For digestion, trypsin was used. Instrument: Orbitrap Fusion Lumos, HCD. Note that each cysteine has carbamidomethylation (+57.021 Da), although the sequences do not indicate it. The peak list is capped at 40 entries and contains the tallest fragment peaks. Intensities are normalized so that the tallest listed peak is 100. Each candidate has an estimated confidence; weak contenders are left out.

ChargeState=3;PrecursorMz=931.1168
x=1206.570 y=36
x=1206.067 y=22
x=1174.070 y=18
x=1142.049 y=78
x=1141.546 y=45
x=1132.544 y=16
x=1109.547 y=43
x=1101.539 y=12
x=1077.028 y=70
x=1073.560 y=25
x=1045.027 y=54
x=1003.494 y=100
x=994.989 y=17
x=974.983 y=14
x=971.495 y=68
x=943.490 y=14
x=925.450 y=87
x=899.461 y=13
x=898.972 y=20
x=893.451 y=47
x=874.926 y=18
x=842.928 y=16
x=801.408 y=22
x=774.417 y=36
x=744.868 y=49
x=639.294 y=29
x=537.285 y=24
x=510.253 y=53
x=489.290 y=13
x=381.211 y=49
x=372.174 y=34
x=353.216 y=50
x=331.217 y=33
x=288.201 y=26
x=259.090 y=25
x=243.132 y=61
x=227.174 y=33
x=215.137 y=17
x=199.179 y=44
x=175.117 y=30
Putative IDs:
1. (-17.03)-QGVLEEFGVTM(+15.99)IGATADAIDKAEDRR (confidence 0.99)
Modifications: cyclisation to pyroglutamate on the N-terminus and oxidation on M11
Share of listed intensity explained: 88%
Order not shown by the fragments: Q1-L4, G13-D17, A18-D20, K21-D24
Assigned peaks:
175.117  y1
331.217  y2
774.417  y6
1073.560  y9
537.285  y9^2
744.868  y14^2
801.408  y15^2
874.926  y16^2
925.450  y17^2
974.983  y18^2
1003.494  y19^2
1077.028  y20^2
1141.546  y21^2
1206.067  y22^2
381.211  b4
510.253  b5
639.294  b6
842.928  y16-CH4SO^2
893.451  y17-CH4SO^2
971.495  y19-CH4SO^2
994.989  y19-NH3^2
1045.027  y20-CH4SO^2
1109.547  y21-CH4SO^2
1132.544  y21-H2O^2
1174.070  y22-CH4SO^2
353.216  a4
215.137  int LE-CO
243.132  int LE
259.090  int EE
372.174  int LEE
1142.049  y21^2+i
1206.570  y22^2+i